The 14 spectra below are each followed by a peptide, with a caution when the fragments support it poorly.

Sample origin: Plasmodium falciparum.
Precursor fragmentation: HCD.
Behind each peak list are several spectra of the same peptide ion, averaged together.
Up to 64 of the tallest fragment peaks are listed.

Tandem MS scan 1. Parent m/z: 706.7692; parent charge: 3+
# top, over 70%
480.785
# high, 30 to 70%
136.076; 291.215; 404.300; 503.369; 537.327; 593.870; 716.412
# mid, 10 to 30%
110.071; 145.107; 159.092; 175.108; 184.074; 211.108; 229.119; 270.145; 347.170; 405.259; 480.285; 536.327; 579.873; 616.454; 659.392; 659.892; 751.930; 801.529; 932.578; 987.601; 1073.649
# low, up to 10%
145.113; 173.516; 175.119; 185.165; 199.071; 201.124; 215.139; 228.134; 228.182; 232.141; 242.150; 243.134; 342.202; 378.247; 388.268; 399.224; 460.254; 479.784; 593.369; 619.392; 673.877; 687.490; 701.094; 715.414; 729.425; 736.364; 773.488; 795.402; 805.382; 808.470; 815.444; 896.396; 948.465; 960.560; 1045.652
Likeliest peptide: (+144.10)-SDLIK(+144.10)DIIMNALVLK(+144.10)
Estimated probability: 0.99
Alternatives: none close
Monoisotopic mass: 2117.2859 Da; Intensity explained: 64%; Stretches of unproven order: K5-D6
Explained peaks: y1 at 291.215, y2 at 404.300, y3 at 503.369, y4 at 616.454, y5 at 687.490, y6 at 801.529, y7 at 932.578, y8 at 1045.652, y9^2 at 579.873, y11^2 at 773.488, b1 at 232.141, b2 at 347.170, b3 at 460.254, b6 at 960.560, b6^2 at 480.785, b7 at 1073.649, b7^2 at 537.327, b8^2 at 593.870, b9^2 at 659.392, b10^2 at 716.412, b11^2 at 751.930, b12^2 at 808.470, parent-NH3^3 at 701.094, int DL-CO at 201.124, int DL at 229.119, int DLI at 342.202, intact tag at 145.107, b9^2 13C at 659.892

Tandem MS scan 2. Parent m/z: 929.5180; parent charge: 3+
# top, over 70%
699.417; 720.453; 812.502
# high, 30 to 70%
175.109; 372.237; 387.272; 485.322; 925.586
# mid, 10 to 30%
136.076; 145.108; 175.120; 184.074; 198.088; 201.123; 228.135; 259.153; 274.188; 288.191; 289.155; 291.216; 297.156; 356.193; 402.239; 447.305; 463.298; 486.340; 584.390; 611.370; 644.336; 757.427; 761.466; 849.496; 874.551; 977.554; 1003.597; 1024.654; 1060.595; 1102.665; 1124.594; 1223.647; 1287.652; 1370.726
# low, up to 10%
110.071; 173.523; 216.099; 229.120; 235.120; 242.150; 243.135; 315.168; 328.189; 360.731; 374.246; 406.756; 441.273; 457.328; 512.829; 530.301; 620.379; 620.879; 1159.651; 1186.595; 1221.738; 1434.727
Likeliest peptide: (+144.10)-NLIVDLIVQSLFYM(+15.99)QEPHVIVR
Estimated probability: 0.99
Alternatives: none close
Monoisotopic mass: 2785.5322 Da; Intensity explained: 69%; Stretches of unproven order: Q9-L11, P17-H18
Explained peaks: y1 at 175.120, y2 at 274.188, y3 at 387.272, y4 at 486.340, y6 at 720.453, y6^2 at 360.731, y7 at 849.496, y8 at 977.554, y9 at 1124.594, y10 at 1287.652, y10^2 at 644.336, y11 at 1434.727, b1 at 259.153, b2 at 372.237, b3 at 485.322, b4 at 584.390, b5 at 699.417, b6 at 812.502, b7 at 925.586, b8 at 1024.654, y9-CH4SO at 1060.595, y10-CH4SO at 1223.647, y11-CH4SO at 1370.726, b10-H2O at 1221.738, a3 at 457.328, int QS-H2O at 198.088, int SL at 201.123, int QS at 216.099, int VQ at 228.135, int DL at 229.120, int PH at 235.120, int VQS-H2O at 297.156, int VQS at 315.168, int IVD at 328.189, int LIVD at 441.273, immonium H at 110.071, immonium Y at 136.076, intact tag at 145.108

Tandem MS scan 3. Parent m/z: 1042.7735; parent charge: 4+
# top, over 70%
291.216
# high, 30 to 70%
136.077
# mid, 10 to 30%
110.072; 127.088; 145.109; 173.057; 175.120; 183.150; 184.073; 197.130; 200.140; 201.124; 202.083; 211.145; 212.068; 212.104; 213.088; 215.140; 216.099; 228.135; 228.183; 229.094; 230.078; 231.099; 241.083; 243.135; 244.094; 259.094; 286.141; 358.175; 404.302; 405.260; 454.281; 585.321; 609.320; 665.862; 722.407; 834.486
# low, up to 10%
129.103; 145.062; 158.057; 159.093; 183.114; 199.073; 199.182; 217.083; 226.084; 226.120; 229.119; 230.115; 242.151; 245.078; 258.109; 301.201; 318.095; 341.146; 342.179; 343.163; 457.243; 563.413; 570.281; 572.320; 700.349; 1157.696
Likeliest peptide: (+144.10)-NNNTLFNNINTNNNM(+15.99)NNIISNNSFNPLITNNTLK(+144.10)
Estimated probability: 0.60
Alternatives: anything else (confidence 0.40)
Explained peaks: y1 at 291.216, y2 at 404.302, y6 at 834.486, y9 at 1157.696, y4-H2O^2 at 301.201, b4-H2O at 570.281, intact tag at 145.109

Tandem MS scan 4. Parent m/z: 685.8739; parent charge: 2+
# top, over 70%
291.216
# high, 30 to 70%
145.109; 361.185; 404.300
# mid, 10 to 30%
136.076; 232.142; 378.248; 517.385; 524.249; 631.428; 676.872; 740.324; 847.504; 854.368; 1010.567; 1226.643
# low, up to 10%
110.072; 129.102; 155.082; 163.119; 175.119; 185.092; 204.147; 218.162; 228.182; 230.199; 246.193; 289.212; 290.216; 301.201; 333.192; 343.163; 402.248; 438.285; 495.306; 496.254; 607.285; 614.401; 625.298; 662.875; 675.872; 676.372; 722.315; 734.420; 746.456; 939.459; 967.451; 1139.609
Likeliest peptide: (+144.10)-SEYTDNLLK(+144.10)
Estimated probability: 0.99
Alternatives: none close
Monoisotopic mass: 1369.7333 Da; Intensity explained: 77%; Stretches of unproven order: none
Explained peaks: y1 at 291.216, y2 at 404.300, y3 at 517.385, y4 at 631.428, y5 at 746.456, y6 at 847.504, y7 at 1010.567, y8 at 1139.609, b1 at 232.142, b2 at 361.185, b3 at 524.249, b4 at 625.298, b5 at 740.324, b6 at 854.368, b7 at 967.451, y4-NH3 at 614.401, b4-H2O at 607.285, b5-H2O at 722.315, a1 at 204.147, a2 at 333.192, a3 at 496.254, a7 at 939.459, parent-H2O^2 at 676.872, int DNL at 343.163, immonium Y at 136.076, intact tag at 145.109

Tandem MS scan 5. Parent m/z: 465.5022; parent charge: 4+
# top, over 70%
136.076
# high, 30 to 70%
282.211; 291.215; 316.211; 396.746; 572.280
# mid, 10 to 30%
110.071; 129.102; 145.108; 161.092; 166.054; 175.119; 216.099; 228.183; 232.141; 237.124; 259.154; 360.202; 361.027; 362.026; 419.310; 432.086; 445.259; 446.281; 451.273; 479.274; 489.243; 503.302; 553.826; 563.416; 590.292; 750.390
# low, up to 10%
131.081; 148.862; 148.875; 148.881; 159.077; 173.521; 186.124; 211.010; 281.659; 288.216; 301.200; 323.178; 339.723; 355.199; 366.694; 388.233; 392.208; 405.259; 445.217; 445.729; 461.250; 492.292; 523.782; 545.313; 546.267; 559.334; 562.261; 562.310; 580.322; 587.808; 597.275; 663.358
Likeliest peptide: (+144.10)-NTETYTNVNDK(+144.10)K(+144.10)
Estimated probability: 0.99
Alternatives: none close
Monoisotopic mass: 1857.9798 Da; Intensity explained: 49%; Stretches of unproven order: none
Explained peaks: y1 at 291.215, y2 at 563.416, y2^2 at 282.211, y3^2 at 339.723, y4^2 at 396.746, y5^2 at 446.281, y6^2 at 503.302, y7^2 at 553.826, b1 at 259.154, b2 at 360.202, b3 at 489.243, b4 at 590.292, y4-NH3^2 at 388.233, y7-NH3^2 at 545.313, b4-H2O at 572.280, parent-NH3^4 at 461.250, int TN at 216.099, immonium Y at 136.076, intact tag at 145.108

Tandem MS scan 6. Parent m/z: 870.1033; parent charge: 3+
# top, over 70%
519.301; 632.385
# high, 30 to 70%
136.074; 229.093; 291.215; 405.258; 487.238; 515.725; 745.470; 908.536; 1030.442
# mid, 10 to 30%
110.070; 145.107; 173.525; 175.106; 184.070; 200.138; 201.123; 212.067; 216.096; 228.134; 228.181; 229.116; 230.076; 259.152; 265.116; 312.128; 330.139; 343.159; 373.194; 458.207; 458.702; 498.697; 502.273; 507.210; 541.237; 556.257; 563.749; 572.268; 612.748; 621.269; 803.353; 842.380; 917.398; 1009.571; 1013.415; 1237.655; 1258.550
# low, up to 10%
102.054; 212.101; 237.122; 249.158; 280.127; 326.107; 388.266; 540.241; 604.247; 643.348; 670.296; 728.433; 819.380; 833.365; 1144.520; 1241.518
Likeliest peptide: (+144.10)-NNNSNNNNIDINNTYIINNK(+144.10)
Estimated probability: 0.99
Alternatives: none close
Monoisotopic mass: 2607.2881 Da; Intensity explained: 63%; Stretches of unproven order: S4-N8, I9-D10, I11-N13
Explained peaks: y1 at 291.215, y2 at 405.258, y3 at 519.301, y4 at 632.385, y5 at 745.470, y6 at 908.536, y7 at 1009.571, b1 at 259.152, b2 at 373.194, b3 at 487.238, b8 at 1030.442, b10 at 1258.550, y3-NH3 at 502.273, b4-H2O at 556.257, b8-NH3 at 1013.415, b10-NH3 at 1241.518, int NI-CO at 200.138, int ID-CO at 201.123, int NT at 216.096, int NI at 228.134, int NN at 229.093, int ID at 229.116, int TY-CO at 237.122, int TY at 265.116, int NNT-H2O at 312.128, int NNT at 330.139, int NID at 343.159, immonium Y at 136.074, intact tag at 145.107

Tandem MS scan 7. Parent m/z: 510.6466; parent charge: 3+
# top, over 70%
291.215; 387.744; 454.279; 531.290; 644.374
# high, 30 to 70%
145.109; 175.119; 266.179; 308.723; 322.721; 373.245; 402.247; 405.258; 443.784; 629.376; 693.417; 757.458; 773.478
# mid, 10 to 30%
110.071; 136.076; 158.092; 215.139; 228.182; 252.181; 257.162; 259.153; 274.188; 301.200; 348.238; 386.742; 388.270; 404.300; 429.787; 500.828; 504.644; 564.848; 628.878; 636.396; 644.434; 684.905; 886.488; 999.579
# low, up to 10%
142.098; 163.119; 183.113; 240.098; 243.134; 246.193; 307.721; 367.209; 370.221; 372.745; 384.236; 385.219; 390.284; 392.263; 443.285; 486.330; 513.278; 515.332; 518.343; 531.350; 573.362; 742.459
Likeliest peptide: (+144.10)-NK(+144.10)LEILEQVR
Estimated probability: 0.99
Alternatives: none close
Monoisotopic mass: 1528.9181 Da; Intensity explained: 46%; Stretches of unproven order: none
Explained peaks: y1 at 175.119, y2 at 274.188, y3 at 402.247, y4 at 531.290, y5 at 644.374, y6 at 757.458, y8 at 999.579, y9^2 at 636.396, b1 at 259.153, b2 at 531.350, b2^2 at 266.179, b3 at 644.434, b3^2 at 322.721, b4 at 773.478, b5^2 at 443.784, b7^2 at 564.848, b8^2 at 628.878, y1-NH3 at 158.092, y2-NH3 at 257.162, y3-H2O at 384.236, y3-NH3 at 385.219, y4-H2O at 513.278, parent-H2O^3 at 504.644, int LE-CO at 215.139, int LE at 243.134, int K(+144.10)LE at 515.332, intact tag at 145.109

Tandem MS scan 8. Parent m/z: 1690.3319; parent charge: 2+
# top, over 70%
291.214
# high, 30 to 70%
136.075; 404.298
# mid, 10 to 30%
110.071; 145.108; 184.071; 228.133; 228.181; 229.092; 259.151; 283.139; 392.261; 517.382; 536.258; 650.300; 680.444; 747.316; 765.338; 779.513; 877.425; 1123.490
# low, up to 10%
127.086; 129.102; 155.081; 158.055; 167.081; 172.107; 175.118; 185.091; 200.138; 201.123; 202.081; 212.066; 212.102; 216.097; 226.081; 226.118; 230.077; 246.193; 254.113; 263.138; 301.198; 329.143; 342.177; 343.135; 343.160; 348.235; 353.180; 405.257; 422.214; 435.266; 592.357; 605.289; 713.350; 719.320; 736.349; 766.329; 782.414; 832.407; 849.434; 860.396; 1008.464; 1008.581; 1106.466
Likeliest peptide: (+144.10)-NYNNNIMDTTTNSSSSPSSVLNDVYIIK(+144.10)
Estimated probability: 0.90
Alternatives: none close
Monoisotopic mass: 3378.6493 Da; Intensity explained: 68%; Stretches of unproven order: N5-I6, T9-L21, N22-D23
Explained peaks: y1 at 291.214, y2 at 404.298, y3 at 517.382, y4 at 680.444, y5 at 779.513, y7 at 1008.581, b1 at 259.151, b2 at 422.214, b3 at 536.258, b4 at 650.300, b6 at 877.425, b7 at 1008.464, b8 at 1123.490, b5-NH3 at 747.316, b6-NH3 at 860.396, b8-NH3 at 1106.466, a6 at 849.434, int SP-H2O at 167.081, int NS-H2O at 184.071, int SP at 185.091, int NI-CO at 200.138, int NS at 202.081, int TN at 216.097, int NI at 228.133, int NN at 229.092, int ND at 230.077, int VY at 263.138, int NDV at 329.143, int NNI at 342.177, int NNN at 343.135, int LND at 343.160, immonium Y at 136.075, intact tag at 145.108

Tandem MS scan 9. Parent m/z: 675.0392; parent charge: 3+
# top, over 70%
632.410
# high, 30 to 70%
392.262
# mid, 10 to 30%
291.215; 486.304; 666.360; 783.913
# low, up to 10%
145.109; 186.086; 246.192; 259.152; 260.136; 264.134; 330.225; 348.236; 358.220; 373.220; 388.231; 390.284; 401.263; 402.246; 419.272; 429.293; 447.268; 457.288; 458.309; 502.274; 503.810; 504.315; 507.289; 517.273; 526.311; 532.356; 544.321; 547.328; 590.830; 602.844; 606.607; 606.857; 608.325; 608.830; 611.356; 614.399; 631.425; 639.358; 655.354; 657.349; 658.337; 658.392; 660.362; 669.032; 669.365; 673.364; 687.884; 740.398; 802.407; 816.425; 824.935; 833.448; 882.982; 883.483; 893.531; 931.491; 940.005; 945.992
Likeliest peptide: (+144.10)-NVVSEEQSINK(+144.10)DTK(+144.10)
Estimated probability: 0.99
Alternatives: none close
Monoisotopic mass: 2022.0959 Da; Intensity explained: 45%; Stretches of unproven order: N10-K11
Explained peaks: y1 at 291.215, y2 at 392.262, y3 at 507.289, y5 at 893.531, y5^2 at 447.268, y6^2 at 503.810, y7^2 at 547.328, y8^2 at 611.356, y10^2 at 740.398, y11^2 at 783.913, y12^2 at 833.448, y13^2 at 882.982, b1 at 259.152, b2 at 358.220, b3 at 457.288, b4 at 544.321, b5 at 673.364, b6 at 802.407, b12^2 at 816.425, y8-NH3^2 at 602.844, y12-NH3^2 at 824.935, b4-H2O at 526.311, b5-H2O at 655.354, a2 at 330.225, a3 at 429.293, parent-H2O^3 at 669.032, parent-NH3^3 at 669.365, int K(+144.10)D at 388.231, int NK(+144.10)D at 502.274, intact tag at 145.109, y13^2 13C at 883.483

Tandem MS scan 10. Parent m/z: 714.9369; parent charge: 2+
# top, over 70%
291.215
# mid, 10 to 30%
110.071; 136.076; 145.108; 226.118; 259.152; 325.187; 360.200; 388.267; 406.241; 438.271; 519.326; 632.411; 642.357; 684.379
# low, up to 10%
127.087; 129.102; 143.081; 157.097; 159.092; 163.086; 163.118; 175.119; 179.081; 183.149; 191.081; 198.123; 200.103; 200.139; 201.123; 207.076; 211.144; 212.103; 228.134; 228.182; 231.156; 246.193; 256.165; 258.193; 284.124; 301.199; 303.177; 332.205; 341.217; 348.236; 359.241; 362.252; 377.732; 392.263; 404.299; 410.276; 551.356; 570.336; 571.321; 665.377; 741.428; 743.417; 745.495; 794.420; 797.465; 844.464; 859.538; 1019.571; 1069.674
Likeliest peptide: (+144.10)-NTPINLIIDK(+144.10)
Estimated probability: 0.99
Alternatives: none close
Monoisotopic mass: 1427.8591 Da; Intensity explained: 49%; Stretches of unproven order: P3-I4
Explained peaks: y1 at 291.215, y2 at 406.241, y3 at 519.326, y4 at 632.411, y5 at 745.495, y6 at 859.538, y8 at 1069.674, b1 at 259.152, b2 at 360.200, b4 at 570.336, b5 at 684.379, b6 at 797.465, a1 at 231.156, a2 at 332.205, int PIN at 325.187, int INL at 341.217, int PINL at 438.271, int PINLI at 551.356, intact tag at 145.108

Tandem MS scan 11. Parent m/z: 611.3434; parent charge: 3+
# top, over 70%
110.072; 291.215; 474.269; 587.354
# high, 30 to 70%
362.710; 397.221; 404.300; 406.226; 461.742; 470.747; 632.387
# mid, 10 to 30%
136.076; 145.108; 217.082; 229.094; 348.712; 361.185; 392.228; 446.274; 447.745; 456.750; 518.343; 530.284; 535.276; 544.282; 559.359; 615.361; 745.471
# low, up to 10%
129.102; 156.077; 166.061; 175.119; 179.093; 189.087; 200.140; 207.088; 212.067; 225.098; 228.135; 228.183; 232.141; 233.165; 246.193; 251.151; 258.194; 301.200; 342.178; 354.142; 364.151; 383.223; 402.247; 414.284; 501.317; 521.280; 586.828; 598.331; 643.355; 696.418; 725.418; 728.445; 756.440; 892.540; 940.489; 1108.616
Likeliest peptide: (+144.10)-SELLHSEFINNIK(+144.10)
Estimated probability: 0.99
Alternatives: none close
Monoisotopic mass: 1831.0083 Da; Intensity explained: 83%; Stretches of unproven order: none
Explained peaks: y1 at 291.215, y2 at 404.300, y3 at 518.343, y4 at 632.387, y5 at 745.471, y6 at 892.540, y8 at 1108.616, b1 at 232.141, b2 at 361.185, b3 at 474.269, b4 at 587.354, b5^2 at 362.710, b6^2 at 406.226, b7 at 940.489, b7^2 at 470.747, b8^2 at 544.282, y3-NH3 at 501.317, y4-NH3 at 615.361, y5-NH3 at 728.445, b6-H2O^2 at 397.221, b7-H2O^2 at 461.742, b8-H2O^2 at 535.276, a3 at 446.274, a4 at 559.359, int SE-CO at 189.087, int IN-CO at 200.140, int HS-H2O at 207.088, int SE at 217.082, int HS at 225.098, int IN at 228.135, int NN at 229.094, int LH at 251.151, int INN at 342.178, int HSE at 354.142, int SEF at 364.151, immonium H at 110.072, intact tag at 145.108

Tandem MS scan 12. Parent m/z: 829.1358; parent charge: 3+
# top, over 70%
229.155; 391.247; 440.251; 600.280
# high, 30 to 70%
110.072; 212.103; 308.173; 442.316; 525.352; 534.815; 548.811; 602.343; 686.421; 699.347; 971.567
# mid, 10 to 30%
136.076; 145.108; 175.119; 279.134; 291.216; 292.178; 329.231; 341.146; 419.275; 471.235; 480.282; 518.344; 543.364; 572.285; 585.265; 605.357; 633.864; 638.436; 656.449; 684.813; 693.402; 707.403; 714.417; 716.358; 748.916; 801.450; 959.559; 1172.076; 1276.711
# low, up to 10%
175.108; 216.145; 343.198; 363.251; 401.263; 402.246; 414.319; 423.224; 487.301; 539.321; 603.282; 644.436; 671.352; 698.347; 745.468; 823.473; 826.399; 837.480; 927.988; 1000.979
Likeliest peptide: (+144.10)-NK(+144.10)IWEHLGFTPENIVQK(+144.10)
Estimated probability: 0.99
Alternatives: none close
Monoisotopic mass: 2484.3854 Da; Intensity explained: 30%; Stretches of unproven order: N1-I3, W4-E5, P11-E12
Explained peaks: y1 at 291.216, y2 at 419.275, y3 at 518.344, y5 at 745.468, y7 at 971.567, y10 at 1276.711, b3 at 644.436, b5 at 959.559, b5^2 at 480.282, b6^2 at 548.811, b7^2 at 605.357, b8^2 at 633.864, b9^2 at 707.403, b13^2 at 927.988, y2-H2O at 401.263, y2-NH3 at 402.246, b10-H2O^2 at 748.916, parent-NH3^3 at 823.473, int HLG at 308.173, int PEN at 341.146, immonium H at 110.072, intact tag at 145.108

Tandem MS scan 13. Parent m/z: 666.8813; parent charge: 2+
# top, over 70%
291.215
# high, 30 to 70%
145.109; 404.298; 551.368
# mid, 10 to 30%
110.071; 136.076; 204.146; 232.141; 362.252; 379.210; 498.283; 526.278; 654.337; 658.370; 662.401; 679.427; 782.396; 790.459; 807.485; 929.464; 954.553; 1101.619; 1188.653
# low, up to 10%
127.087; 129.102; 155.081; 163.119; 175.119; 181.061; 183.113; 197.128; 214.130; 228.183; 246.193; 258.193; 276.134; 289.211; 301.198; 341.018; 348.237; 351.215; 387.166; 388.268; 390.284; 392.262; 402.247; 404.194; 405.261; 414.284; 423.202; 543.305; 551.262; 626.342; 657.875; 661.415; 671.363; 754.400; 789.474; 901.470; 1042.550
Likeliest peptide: (+144.10)-SFFQQFIK(+144.10)
Estimated probability: 0.99
Alternatives: none close
Monoisotopic mass: 1331.7481 Da; Intensity explained: 72%; Stretches of unproven order: none
Explained peaks: y1 at 291.215, y2 at 404.298, y3 at 551.368, y4 at 679.427, y5 at 807.485, y6 at 954.553, y7 at 1101.619, b1 at 232.141, b2 at 379.210, b3 at 526.278, b4 at 654.337, b5 at 782.396, b6 at 929.464, b7 at 1042.550, y4-H2O at 661.415, y4-NH3 at 662.401, y5-NH3 at 790.459, a1 at 204.146, a2 at 351.215, a3 at 498.283, a4 at 626.342, a5 at 754.400, a6 at 901.470, parent-H2O^2 at 657.875, parent-NH3^2 at 658.370, int FQ at 276.134, int FQQ at 404.194, int FFQ at 423.202, int FFQQ at 551.262, intact tag at 145.109

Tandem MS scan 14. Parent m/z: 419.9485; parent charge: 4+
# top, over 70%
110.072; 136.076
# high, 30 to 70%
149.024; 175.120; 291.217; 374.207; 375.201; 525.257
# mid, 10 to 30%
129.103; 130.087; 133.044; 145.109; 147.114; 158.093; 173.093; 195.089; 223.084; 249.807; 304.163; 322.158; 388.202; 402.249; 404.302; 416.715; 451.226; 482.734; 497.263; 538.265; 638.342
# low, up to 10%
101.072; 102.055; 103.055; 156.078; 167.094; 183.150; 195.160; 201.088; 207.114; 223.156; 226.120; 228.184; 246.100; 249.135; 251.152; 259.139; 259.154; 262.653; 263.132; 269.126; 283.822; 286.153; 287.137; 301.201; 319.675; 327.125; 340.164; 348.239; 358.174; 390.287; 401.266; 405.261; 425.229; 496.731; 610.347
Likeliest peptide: (+144.10)-NEHLHGC(+57.02)FYAER
Estimated probability: 0.99
Alternatives: none close
Monoisotopic mass: 1675.7647 Da; Intensity explained: 61%; Stretches of unproven order: E2-H3
Explained peaks: y1 at 175.120, y2 at 304.163, y3 at 375.201, y4 at 538.265, b1 at 259.154, b3 at 525.257, b3^2 at 263.132, b4 at 638.342, b4^2 at 319.675, b5^3 at 259.139, b6^2 at 416.715, b7^2 at 496.731, y1-NH3 at 158.093, y2-H2O at 286.153, y2-NH3 at 287.137, y3-NH3 at 358.174, a3 at 497.263, a4 at 610.347, int HG-CO at 167.094, int AE-CO at 173.093, int HG at 195.089, int AE at 201.088, int HL-CO at 223.156, int HL at 251.152, immonium E at 102.055, immonium H at 110.072, immonium C(cam) at 133.044, immonium Y at 136.076, intact tag at 145.109